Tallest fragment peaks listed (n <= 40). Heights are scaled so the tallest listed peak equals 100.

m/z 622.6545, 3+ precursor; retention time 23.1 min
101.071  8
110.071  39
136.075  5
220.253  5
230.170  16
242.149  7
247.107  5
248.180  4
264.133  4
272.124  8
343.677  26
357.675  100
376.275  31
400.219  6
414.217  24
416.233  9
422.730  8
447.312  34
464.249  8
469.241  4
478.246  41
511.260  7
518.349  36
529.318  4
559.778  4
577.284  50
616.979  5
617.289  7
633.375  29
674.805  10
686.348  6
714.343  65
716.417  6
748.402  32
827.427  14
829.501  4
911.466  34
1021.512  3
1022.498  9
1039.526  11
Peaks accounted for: y1 at 376.275, y2 at 447.312, y3 at 518.349, y4 at 633.375, y5 at 748.402, y6 at 911.466, y7 at 1039.526, b3 at 577.284, b4 at 714.343, b4²⁺ at 357.675, b5 at 827.427, b5²⁺ at 414.217, b6²⁺ at 478.246, b7²⁺ at 559.778, b8²⁺ at 617.289, b9²⁺ at 674.805, y7-H2O at 1021.512, y7-NH3 at 1022.498, y7-H2O²⁺ at 511.260, b6-H2O²⁺ at 469.241, a4 at 686.348, precursor-NH3³⁺ at 616.979, internal IQ at 242.149, imm(Q) at 101.071, imm(H) at 110.071, imm(Y) at 136.075, cleaved tag at 230.170
Call: [TMT6plex]-MTDHIQYDDAAK[TMT6plex]
Confidence in the match: 99%
Elemental formula: C75[13C]8H130N18[15N]2O26S
Monoisotopic mass: 1864.9395 Da
Intensity explained: 87%
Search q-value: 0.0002
Protein: Methylthioribose-1-phosphate isomerase (mtnA, A0A6P1ZH20)
Organism: Oceanidesulfovibrio marinus
Observed mass: 1864.942 Da
Order not shown by the fragments: M1-D3

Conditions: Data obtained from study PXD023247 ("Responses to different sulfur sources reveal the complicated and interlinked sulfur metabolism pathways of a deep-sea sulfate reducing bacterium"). Sample: Oceanidesulfovibrio marinus. Conditions of this sample: run type: fraction series; strain: CS1; material: cells. The digestion used trypsin. The peptide ions were fragmented by HCD; the mass spectrometer was Q Exactive Plus.